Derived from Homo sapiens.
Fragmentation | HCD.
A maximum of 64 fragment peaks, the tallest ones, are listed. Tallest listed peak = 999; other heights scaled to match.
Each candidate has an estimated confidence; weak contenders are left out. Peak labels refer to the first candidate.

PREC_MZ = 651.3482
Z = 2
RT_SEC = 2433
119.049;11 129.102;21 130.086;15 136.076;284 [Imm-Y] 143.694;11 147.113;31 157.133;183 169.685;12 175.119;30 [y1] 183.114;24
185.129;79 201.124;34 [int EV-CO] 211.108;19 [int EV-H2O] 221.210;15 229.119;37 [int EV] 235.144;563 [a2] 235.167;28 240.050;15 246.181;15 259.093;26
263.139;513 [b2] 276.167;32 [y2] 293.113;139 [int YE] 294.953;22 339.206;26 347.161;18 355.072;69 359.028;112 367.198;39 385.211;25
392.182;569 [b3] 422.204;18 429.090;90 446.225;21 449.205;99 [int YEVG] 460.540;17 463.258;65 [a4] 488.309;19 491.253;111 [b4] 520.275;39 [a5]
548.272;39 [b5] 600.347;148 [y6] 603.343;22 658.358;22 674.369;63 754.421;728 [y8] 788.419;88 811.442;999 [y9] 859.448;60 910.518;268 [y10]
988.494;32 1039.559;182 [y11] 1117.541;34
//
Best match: VYEVGPGPGGITR
Match confidence: secure
Formula: C58H92N16O18 | Precursor mass error: +3.3 ppm | Source protein: Dimethyladenosine transferase 1, mitochondrial (TFB1M, Q8WVM0) | Residues: 59-71 | Precursor neutral mass: 1300.682 Da